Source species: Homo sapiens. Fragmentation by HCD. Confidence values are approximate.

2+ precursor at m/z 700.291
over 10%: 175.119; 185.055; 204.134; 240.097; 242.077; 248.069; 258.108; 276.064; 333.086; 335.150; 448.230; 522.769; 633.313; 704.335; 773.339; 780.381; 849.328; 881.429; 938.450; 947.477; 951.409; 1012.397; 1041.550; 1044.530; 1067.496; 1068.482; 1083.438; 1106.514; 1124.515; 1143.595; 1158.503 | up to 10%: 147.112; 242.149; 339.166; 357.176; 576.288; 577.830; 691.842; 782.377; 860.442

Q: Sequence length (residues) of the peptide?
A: Number of residues: 12.

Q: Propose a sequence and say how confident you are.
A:
* DC[Carbamidomethyl]GEGTFGQLC[Carbamidomethyl]R (near certain, 99%)

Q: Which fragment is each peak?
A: y1+ (175.12); y2+ (335.15); y3+ (448.23); y4+ (576.29); y5+ (633.31); y6+ (780.38); y7+ (881.43); y8+ (938.45); y9+ (1067.50); y10+ (1124.52); b2+ (276.06); b3+ (333.09); y10-H2O+ (1106.51); a2+ (248.07); internal QL (242.15)

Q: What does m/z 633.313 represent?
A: It is y5+ at m/z 633.313: the last 5 residues (GQLCR), charge 1+.

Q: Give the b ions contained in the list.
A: b2 and b3.

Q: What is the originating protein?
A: Zinc phosphodiesterase ELAC protein 2 (ELAC2, Q9BQ52), residues 515 to 526.

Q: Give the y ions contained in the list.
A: y1, y2, y3, y4, y5, y6, y7, y8, y9 and y10.